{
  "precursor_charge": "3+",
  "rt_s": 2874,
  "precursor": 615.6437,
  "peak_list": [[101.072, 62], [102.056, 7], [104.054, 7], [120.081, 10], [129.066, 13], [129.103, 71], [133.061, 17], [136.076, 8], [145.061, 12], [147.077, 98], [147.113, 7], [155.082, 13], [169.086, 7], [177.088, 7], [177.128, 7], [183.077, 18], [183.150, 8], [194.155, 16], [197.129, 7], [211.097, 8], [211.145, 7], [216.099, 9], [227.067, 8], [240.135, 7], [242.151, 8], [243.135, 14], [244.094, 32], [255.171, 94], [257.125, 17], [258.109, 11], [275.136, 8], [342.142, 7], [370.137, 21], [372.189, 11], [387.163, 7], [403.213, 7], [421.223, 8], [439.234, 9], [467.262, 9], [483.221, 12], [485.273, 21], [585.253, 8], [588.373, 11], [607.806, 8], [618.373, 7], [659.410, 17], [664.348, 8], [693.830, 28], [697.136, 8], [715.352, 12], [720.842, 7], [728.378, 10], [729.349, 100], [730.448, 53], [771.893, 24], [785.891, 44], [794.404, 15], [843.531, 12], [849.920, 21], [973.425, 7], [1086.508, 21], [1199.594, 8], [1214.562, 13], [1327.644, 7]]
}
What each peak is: 147.077 y(2) +AG, 275.136 y(3) +Q, 244.094 b(2) +DQ, 372.189 b(3) +K, 485.273 b(4) +L, 693.830 b(12) 2+, 729.349 b(13) 2+ +A, 785.891 b(14) 2+ +L, 849.920 b(15) 2+ +Q, 129.066 y(2)-H2O, 257.125 y(3)-H2O, 258.109 y(3)-NH3, 227.067 b(2)-NH3, 467.262 b(4)-H2O, 720.842 b(13)-NH3 2+, 216.099 a(2), 387.163 internal DDR, 101.072 Imm-Q, 102.056 Imm-E
Candidate: DQKLSELDDRADALQAG (good)
Mods: none
Mass error: +9.8 ppm
Explained intensity: 43%
Bond coverage: 7 of 16
Residues whose order the peaks leave open: D1-Q2, S5-D12, A16-G17

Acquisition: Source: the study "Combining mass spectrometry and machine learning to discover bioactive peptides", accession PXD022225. Species: Mus musculus. Heat-stabilized tissue extracted with 0.5% acetic acid or 6 M urea, 10 kDa MWCO filtration, C8 StageTips, no reduction/alkylation; nano-LC C18 160 min gradient on Q Exactive/QE HF, top6 HCD DDA. The sample: material: brain; strain: C57BL/KS; genotype: Lepr db/+; health: lean control; time: age 15 weeks. Data were acquired on peptides that had not been treated with a protease. Tandem mass spectra were obtained by HCD.